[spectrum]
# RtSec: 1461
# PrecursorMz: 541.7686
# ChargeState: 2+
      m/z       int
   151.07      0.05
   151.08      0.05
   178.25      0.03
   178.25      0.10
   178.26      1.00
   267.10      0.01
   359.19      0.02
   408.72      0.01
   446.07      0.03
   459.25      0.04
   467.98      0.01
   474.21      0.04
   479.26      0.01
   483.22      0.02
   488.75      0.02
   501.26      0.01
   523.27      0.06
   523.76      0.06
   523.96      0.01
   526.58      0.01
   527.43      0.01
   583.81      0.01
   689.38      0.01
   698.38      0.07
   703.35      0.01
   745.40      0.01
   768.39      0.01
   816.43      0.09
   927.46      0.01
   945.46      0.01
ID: HELVTHVTM(+15.99) [90%]
PTMs: oxidation on M9
Calculated mass: 1081.5226 Da
Species: Homo sapiens
Measured neutral mass: 1081.523 Da
Fragment annotation: y2 (267.10); y6 (703.35); y8 (945.46); b4 (479.26); b6++ (359.19); b7 (816.43); b7++ (408.72); b8++ (459.25); y8-H2O (927.46)

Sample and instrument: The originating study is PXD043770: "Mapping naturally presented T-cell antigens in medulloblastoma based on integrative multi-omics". The sample was obtained from Homo sapiens. Sample details: material: brain tumor tissue; clinical group: medulloblastoma; extract: HLA class I immunoprecipitation (W6/32). These are peptides measured without any protease digest. Recorded with CID fragmentation (instrument: Orbitrap Fusion Lumos).